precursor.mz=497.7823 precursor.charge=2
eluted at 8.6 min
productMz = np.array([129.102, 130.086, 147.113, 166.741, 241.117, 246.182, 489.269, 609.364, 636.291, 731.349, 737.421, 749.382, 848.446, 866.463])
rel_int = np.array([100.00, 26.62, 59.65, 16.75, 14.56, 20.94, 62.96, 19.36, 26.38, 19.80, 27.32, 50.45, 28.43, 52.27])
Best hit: KEQYSLVK (prob. 0.99)
Calculated mass: 993.5495 Da
Intensity explained: 93%
Cleavages seen: 6 of 7
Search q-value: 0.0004
Precursor neutral mass: 993.550 Da
Assignments:
y1-H2O+ 129.10
y1-NH3+ 130.09
y1+ 147.11
b2-NH3+ 241.12
y2+ 246.18
prec-NH3++ 489.27
y5+ 609.36
b5+ 636.29
y6+ 737.42
b6+ 749.38
b7+ 848.45
y7+ 866.46

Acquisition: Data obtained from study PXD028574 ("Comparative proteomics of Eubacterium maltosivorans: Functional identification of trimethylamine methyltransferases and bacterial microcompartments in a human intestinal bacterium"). Sample: Eubacterium maltosivorans. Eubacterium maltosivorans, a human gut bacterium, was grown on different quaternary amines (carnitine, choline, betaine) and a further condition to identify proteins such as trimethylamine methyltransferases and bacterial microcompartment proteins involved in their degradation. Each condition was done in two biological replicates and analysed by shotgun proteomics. Sample conditions: material: cells; medium: basal medium with 2.5 g/L peptone and 2.5 g/L yeast extract; treatment: betaine; dose: 20 mM; time: late exponential phase. The proteins underwent trypsin digestion. Instrument: Orbitrap Exploris 480 (fragmentation by HCD).